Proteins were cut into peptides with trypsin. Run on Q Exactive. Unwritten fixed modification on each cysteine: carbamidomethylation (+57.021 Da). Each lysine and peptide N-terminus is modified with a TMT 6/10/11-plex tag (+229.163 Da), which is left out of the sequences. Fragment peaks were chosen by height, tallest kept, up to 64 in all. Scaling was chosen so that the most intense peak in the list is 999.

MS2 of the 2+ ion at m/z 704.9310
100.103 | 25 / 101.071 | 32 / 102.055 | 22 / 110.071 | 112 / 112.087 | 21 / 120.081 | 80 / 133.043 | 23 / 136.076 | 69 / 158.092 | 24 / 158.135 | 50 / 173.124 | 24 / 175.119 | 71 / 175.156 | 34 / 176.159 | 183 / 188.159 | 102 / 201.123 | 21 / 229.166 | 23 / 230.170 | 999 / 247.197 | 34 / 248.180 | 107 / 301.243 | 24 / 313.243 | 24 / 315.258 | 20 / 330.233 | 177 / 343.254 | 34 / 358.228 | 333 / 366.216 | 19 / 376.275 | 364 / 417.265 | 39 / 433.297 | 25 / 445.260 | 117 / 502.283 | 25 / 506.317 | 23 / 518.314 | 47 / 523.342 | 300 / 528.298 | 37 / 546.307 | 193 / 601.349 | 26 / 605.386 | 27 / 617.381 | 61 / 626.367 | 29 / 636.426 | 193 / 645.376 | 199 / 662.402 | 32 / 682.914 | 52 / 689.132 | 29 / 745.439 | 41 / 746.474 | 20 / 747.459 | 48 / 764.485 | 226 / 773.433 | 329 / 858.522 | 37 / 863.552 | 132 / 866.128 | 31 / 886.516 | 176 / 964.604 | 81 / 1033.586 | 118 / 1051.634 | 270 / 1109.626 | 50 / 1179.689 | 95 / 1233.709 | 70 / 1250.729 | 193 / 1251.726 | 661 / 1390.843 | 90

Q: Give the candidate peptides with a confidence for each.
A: QSTVQLFK (near certain)

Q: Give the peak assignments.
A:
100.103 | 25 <unknown> / 101.071 | 32 <imm(Q)> / 102.055 | 22 <unknown> / 110.071 | 112 <unknown> / 112.087 | 21 <unknown> / 120.081 | 80 <imm(F)> / 133.043 | 23 <unknown> / 136.076 | 69 <unknown> / 158.092 | 24 <unknown> / 158.135 | 50 <unknown> / 173.124 | 24 <unknown> / 175.119 | 71 <unknown> / 175.156 | 34 <unknown> / 176.159 | 183 <unknown> / 188.159 | 102 <unknown> / 201.123 | 21 <internal-TV> / 229.166 | 23 <unknown> / 230.170 | 999 <intact tag> / 247.197 | 34 <unknown> / 248.180 | 107 <unknown> / 301.243 | 24 <unknown> / 313.243 | 24 <unknown> / 315.258 | 20 <unknown> / 330.233 | 177 <a1> / 343.254 | 34 <unknown> / 358.228 | 333 <b1> / 366.216 | 19 <unknown> / 376.275 | 364 <y1> / 417.265 | 39 <a2> / 433.297 | 25 <unknown> / 445.260 | 117 <b2> / 502.283 | 25 <unknown> / 506.317 | 23 <y2-17> / 518.314 | 47 <a3> / 523.342 | 300 <y2> / 528.298 | 37 <b3-18> / 546.307 | 193 <b3> / 601.349 | 26 <unknown> / 605.386 | 27 <unknown> / 617.381 | 61 <a4> / 626.367 | 29 <unknown> / 636.426 | 193 <y3> / 645.376 | 199 <b4> / 662.402 | 32 <unknown> / 682.914 | 52 <unknown> / 689.132 | 29 <unknown> / 745.439 | 41 <a5> / 746.474 | 20 <y4-18> / 747.459 | 48 <y4-17> / 764.485 | 226 <y4> / 773.433 | 329 <b5> / 858.522 | 37 <a6> / 863.552 | 132 <y5> / 866.128 | 31 <unknown> / 886.516 | 176 <b6> / 964.604 | 81 <y6> / 1033.586 | 118 <b7> / 1051.634 | 270 <y7> / 1109.626 | 50 <unknown> / 1179.689 | 95 <unknown> / 1233.709 | 70 <unknown> / 1250.729 | 193 <unknown> / 1251.726 | 661 <unknown> / 1390.843 | 90 <unknown>

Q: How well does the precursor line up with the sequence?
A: Since the calculated m/z is 704.9318, the error works out to -1.2 ppm.

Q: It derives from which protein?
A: 60S ribosomal protein L7a (NEMVEDRAFT_v1g236492, A7RN14), residues 90 to 97.